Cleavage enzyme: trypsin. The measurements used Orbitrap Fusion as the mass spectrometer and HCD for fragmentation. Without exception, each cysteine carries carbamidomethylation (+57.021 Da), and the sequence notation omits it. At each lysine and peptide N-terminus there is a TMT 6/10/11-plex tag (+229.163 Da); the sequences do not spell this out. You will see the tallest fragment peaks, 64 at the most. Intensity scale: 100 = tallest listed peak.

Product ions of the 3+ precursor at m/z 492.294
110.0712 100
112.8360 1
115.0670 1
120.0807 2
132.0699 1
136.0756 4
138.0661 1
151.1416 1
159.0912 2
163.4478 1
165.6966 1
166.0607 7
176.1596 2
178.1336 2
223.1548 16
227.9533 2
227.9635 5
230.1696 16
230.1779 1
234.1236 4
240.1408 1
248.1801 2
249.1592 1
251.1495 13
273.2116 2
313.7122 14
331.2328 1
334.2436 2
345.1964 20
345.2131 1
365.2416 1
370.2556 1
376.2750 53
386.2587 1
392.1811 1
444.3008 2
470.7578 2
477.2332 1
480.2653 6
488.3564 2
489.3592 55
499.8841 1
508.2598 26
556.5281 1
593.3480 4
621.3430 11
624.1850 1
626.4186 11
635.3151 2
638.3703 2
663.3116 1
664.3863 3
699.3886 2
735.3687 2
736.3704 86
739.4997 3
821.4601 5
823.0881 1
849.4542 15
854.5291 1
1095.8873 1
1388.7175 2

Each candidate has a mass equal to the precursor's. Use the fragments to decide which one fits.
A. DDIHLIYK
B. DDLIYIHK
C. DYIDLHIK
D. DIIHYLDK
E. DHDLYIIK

Best fit: C
b and y ions matched: 2 for A, 5 for B, 12 for C, 2 for D and 3 for E.

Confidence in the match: 0.99
Peak assignments: immonium H at 110.0712 | immonium Y at 136.0756 | internal-LH-CO at 223.1548 | tag ion at 230.1696 | internal-LH at 251.1495 | y3^2+ at 313.7122 | b1 at 345.1964 | y4^2+ at 370.2556 | y1 at 376.2750 | internal-YID at 392.1811 | a2 at 480.2653 | y2 at 489.3592 | b2 at 508.2598 | a3 at 593.3480 | b3 at 621.3430 | y3 at 626.4186 | b4 at 736.3704 | y4 at 739.4997 | a5 at 821.4601 | b5 at 849.4542 | y5 at 854.5291